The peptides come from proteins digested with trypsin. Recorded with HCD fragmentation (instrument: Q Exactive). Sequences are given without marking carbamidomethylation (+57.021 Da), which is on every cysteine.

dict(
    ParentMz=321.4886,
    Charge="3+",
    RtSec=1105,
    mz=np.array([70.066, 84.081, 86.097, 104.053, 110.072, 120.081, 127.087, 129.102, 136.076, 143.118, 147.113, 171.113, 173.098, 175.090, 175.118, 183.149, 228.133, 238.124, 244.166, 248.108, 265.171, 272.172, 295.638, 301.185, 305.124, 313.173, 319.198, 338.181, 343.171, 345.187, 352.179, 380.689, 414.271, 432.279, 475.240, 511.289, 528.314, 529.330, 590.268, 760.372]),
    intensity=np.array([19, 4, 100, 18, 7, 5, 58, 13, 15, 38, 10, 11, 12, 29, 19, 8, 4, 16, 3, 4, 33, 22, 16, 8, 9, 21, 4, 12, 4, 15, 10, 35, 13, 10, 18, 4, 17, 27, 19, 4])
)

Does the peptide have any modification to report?
Modifications to report: none.

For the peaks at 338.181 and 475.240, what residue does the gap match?
The match is histidine (H): gap 137.059, residue mass 137.059.

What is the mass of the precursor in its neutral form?
Neutral mass: 961.444 Da; formula: (m/z − 1.00728) × 3.

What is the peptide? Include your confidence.
1. AMGLDHYR | 99%

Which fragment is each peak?
immonium L/I (86.097), int. GL-CO (143.118), y6²⁺ (380.689), a2 (175.090), y1 (175.118), y4 (590.268), y3 (475.240), immonium M (104.053), y4²⁺ (295.638), y3²⁺ (238.124), immonium Y (136.076), y2 (338.181), int. GL (171.113), y5²⁺ (352.179), immonium H (110.072), y5-H2O²⁺ (343.171), y6 (760.372)

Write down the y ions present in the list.
y1, y2, y3, y4, y5 and y6.

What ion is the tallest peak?
That's immonium L/I at m/z 86.097, in other words the immonium ion of leucine or isoleucine.

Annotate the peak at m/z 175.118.
Ion: y1. m/z: 175.118. Corresponds to the last residue (R), charge 1+.